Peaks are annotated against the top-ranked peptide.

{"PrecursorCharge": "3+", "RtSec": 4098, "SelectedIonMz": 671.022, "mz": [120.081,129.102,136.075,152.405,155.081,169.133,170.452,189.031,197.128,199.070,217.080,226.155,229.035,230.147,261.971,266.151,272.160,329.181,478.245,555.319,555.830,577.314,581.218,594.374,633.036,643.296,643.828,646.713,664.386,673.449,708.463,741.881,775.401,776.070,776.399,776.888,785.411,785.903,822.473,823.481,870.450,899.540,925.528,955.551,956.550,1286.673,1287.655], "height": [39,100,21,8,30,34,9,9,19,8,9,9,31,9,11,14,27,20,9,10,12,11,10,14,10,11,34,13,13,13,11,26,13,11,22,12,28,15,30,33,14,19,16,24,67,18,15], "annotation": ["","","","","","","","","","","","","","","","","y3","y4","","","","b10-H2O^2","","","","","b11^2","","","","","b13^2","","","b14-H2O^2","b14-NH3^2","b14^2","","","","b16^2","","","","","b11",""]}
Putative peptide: KRMLDAQVQTDPVSIGPVG (high, 90%)
PTMs: none | Formula: C86H147N25O28S | Calculated mass: 2010.0568 Da | Matched intensity: 23% | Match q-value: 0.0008 | Source protein: Breast carcinoma-amplified sequence 1 (BCAS1, O75363) | Residues: 563-581 | Measured neutral mass: 2010.044 Da | Stretches of unproven order: K1-D11, P12-V13, P17-G19

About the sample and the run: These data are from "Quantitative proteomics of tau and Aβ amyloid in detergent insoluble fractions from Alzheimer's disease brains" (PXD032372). Sampled organism(s): Homo sapiens. Peptides were generated by digestion with Lys-N. Acquired on Orbitrap Eclipse with HCD.